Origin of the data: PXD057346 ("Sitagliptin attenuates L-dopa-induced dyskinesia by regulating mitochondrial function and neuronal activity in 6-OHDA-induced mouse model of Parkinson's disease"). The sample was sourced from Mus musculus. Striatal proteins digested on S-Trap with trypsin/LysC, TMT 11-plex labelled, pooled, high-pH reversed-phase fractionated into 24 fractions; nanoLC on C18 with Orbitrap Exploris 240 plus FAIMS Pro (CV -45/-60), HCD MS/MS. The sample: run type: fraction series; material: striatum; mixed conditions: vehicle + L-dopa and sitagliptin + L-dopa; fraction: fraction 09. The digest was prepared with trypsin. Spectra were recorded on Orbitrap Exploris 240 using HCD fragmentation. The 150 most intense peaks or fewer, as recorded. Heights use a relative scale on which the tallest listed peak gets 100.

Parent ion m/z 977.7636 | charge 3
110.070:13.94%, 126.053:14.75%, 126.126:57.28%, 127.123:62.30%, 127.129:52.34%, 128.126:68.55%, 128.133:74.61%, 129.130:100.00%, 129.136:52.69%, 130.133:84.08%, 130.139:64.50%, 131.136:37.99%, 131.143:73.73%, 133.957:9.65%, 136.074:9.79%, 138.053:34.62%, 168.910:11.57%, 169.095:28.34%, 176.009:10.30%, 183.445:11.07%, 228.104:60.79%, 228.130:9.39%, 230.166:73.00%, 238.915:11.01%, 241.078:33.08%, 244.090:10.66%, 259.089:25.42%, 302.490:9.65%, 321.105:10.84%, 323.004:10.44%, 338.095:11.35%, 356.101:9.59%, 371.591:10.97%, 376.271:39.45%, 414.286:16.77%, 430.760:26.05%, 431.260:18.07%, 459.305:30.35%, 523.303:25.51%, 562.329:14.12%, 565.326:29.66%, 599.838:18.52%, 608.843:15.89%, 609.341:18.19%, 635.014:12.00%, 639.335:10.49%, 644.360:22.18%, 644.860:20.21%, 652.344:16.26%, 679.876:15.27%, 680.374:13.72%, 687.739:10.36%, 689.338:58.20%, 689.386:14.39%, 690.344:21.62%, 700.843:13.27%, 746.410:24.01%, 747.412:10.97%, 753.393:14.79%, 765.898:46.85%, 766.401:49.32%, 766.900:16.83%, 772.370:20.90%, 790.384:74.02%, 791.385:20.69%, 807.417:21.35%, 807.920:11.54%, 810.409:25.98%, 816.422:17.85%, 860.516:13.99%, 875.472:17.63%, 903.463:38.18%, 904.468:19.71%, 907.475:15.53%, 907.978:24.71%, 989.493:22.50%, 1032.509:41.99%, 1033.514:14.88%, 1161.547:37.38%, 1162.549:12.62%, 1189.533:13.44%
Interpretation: (tmt)-LAC(cam)DTLEEEENEEDNTGTEM(ox)K(tmt) (confidence 99%)
Molecular formula: C112[13C]8H193N27[15N]2O51S2
Monoisotopic mass: 2930.3051 Da
Matched intensity: 61%
Cleavages seen: 11 of 20
From protein: TAF5-like RNA polymerase II p300/CBP-associated factor-associated factor 65 kDa subunit 5L (Taf5l, Q91WQ5)
Protein positions: 316-336
Protein's organism: Mus musculus
Peaks accounted for: reporter = 126.126 | reporter = 127.123 | reporter = 127.129 | reporter = 128.126 | reporter = 128.133 | reporter = 129.130 | reporter = 129.136 | reporter = 130.133 | reporter = 130.139 | reporter = 131.136 | reporter = 131.143 | tag ion = 230.166 | y1 = 376.271 | b2 = 414.286 | y2-CH4SO = 459.305 | y2 = 523.303 | y3 = 652.344 | b4 = 689.338 | b4 13C = 690.344 | y5-CH4SO = 746.410 | y5-CH4SO 13C = 747.412 | y4 = 753.393 | b5-H2O = 772.370 | b5 = 790.384 | b5 13C = 791.385 | y5 = 810.409 | a6 = 875.472 | b6 = 903.463 | b6 13C = 904.468 | b7 = 1032.509 | b7 13C = 1033.514 | b8 = 1161.547 | b8 13C = 1162.549